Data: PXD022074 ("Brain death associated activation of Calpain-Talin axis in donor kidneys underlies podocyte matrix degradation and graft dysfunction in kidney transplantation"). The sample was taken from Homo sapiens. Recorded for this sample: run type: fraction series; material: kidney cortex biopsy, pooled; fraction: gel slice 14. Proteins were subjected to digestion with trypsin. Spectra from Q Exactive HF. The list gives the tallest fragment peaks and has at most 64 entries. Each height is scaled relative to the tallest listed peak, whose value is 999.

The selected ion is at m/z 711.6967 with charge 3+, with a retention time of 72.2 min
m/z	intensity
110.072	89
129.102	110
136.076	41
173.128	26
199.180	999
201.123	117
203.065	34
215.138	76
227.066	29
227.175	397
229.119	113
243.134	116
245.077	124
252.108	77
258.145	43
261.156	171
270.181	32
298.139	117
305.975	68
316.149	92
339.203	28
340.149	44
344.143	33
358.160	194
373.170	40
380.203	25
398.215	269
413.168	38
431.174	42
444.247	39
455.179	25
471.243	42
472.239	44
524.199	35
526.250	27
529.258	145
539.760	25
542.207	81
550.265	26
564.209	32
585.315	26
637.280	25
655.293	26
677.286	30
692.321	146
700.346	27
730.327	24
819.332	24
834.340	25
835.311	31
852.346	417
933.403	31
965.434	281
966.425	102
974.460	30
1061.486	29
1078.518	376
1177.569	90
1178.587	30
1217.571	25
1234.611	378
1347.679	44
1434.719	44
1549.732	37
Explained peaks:
  261.156 y2
  398.215 y3
  529.258 y4
  692.321 y5
  852.346 y6
  965.434 y7
  1078.518 y8
  539.760 y8 2+
  1177.569 y9
  1234.611 y10
  1347.679 y11
  1434.719 y12
  1549.732 y13
  227.175 b2
  471.243 b4
  129.102 y1-H2O
  380.203 y3-H2O
  835.311 y6-NH3
  1061.486 y8-NH3
  1217.571 y10-NH3
  199.180 a2
  173.128 internal SL-CO
  201.123 internal SL
  203.065 internal DS
  215.138 internal LE-CO
  227.066 internal ED-H2O
  229.119 internal DL
  243.134 internal LE
  245.077 internal ED
  252.108 internal HN
  258.145 internal SLG
  270.181 internal LGV
  298.139 internal LDS-H2O
  316.149 internal LDS
  340.149 internal LED-H2O
  344.143 internal DLD
  358.160 internal LED
  373.170 internal DSLG
  431.174 internal DLDS
  550.265 internal LIC[Carbamidomethyl]Y
  110.072 H immonium
  136.076 Y immonium
Leading candidate: ILEDLDSLGVLIC[Carbamidomethyl]YMHNK, probability 0.99
Chemical formula: C94H153N23O29S2 | Theoretical neutral mass: 2132.0646 Da | Matched intensity: 87% | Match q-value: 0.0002 | Protein: Acyl-coenzyme A thioesterase 9, mitochondrial (ACOT9, Q9Y305) | Residues: 116-133 | Measured neutral mass: 2132.068 Da